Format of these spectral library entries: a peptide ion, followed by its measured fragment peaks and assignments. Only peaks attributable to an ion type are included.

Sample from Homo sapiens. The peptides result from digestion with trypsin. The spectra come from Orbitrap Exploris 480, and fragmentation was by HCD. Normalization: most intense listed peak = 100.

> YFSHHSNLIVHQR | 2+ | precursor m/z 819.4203
136.076 13 immonium Y
175.119 35 y(1)
197.104 18 int. SH-CO
225.098 17 int. SH
283.145 11 a(2)
303.177 8 y(2)
311.139 10 b(2)
440.236 28 y(3)
507.233 18 a(4)
517.216 12 b(4)-H2O
535.231 13 b(4)
539.304 20 y(4)
543.299 13 y(9)-H2O 2+
552.311 29 y(9) 2+
612.325 9 y(10)-NH3 2+
620.836 21 y(10) 2+
644.294 21 a(5)
652.390 14 y(5)
664.359 27 y(11) 2+
672.286 15 b(5)
810.416 27 precursor-H2O 2+
810.894 26 precursor-NH3 2+
879.518 30 y(7)
949.531 9 y(8)-NH3
966.545 100 y(8)
986.455 15 b(8)
1086.586 11 y(9)-NH3
1099.525 11 b(9)
1103.602 97 y(9)
1240.652 11 y(10)
1327.700 11 y(11)
P(correct): 99%